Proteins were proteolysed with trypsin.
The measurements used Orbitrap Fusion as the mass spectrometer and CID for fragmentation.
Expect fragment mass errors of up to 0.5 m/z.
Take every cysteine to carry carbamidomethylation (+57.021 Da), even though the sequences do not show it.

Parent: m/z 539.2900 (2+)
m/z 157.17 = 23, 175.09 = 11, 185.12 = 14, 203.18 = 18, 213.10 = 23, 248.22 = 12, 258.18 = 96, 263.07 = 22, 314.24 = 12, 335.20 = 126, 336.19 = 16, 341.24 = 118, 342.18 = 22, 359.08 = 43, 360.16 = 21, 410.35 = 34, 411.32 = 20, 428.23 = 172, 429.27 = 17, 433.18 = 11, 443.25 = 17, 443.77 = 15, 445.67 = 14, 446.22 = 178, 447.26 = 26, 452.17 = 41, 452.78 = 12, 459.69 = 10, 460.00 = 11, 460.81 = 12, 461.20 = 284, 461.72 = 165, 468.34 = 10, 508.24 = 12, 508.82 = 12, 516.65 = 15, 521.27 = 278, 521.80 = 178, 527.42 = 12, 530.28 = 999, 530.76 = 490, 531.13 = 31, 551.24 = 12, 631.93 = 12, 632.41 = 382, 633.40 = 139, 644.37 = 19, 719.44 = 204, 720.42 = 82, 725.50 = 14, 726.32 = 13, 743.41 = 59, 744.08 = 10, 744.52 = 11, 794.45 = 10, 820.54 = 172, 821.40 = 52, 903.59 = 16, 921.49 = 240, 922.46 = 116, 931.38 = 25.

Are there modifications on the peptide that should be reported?
None.

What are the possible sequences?
GVTTSPTVSTK
Conf.: confident, 99%
Not ruled out: nothing close

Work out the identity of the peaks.
* 157.17 = b2
* 258.18 = b3
* 335.20 = y3
* 341.24 = b4-H2O
* 359.08 = b4
* 428.23 = b5-H2O
* 429.27 = b5-H2O M+1
* 446.22 = b5
* 447.26 = b5 M+1
* 452.17 = y9-H2O^2
* 461.20 = y9^2
* 530.28 = prec-H2O^2
* 632.41 = y6
* 633.40 = y6 M+1
* 719.44 = y7
* 720.42 = y7 M+1
* 743.41 = b8
* 820.54 = y8
* 821.40 = y8 M+1
* 921.49 = y9
* 922.46 = y9 M+1
* 931.38 = b10